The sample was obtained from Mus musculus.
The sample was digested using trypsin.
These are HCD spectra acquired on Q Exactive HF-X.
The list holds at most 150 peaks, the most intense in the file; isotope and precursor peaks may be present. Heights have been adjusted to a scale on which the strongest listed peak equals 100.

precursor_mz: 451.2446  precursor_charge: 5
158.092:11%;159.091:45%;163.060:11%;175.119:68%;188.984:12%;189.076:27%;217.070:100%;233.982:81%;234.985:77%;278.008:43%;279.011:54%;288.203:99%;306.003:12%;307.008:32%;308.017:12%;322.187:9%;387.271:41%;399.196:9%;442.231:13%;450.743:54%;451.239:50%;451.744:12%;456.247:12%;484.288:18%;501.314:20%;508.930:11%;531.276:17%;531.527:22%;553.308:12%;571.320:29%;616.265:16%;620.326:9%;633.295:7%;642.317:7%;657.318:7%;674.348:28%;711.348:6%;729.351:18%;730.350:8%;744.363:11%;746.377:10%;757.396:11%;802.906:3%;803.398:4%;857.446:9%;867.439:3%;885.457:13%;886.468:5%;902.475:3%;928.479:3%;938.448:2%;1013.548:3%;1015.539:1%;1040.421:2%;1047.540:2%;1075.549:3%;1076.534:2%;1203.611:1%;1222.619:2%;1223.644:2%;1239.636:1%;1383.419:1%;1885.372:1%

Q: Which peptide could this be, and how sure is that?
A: IARDEGSKAFFKGAWSNVLR
Chance of being right: 99%

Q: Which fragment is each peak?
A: 288.20 = y2 | 175.12 = y1 | 159.09 = immonium W | 387.27 = y3 | 571.32 = y5-NH3 | 501.31 = y4 | 484.29 = y4-NH3 | 729.35 = b7 | 885.46 = y8-NH3 | 158.09 = y1-NH3 | 757.40 = y6-NH3 | 857.45 = b8 | 730.35 = b7 M+1 | 642.32 = b6 | 902.48 = y8 | 1075.55 = b10 | 867.44 = b16-H2O(2+) | 928.48 = b9 | 1013.55 = y9-NH3 | 1222.62 = b11

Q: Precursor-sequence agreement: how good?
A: Calculated m/z: 451.2445; error: +0.2 ppm.

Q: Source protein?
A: ADP/ATP translocase 2 (Slc25a5, P51881), residues 261 to 280.

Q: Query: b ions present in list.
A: b6, b7, b8, b9, b10 and b11.

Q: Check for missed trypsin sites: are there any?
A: 3, after R3, K8 and K12.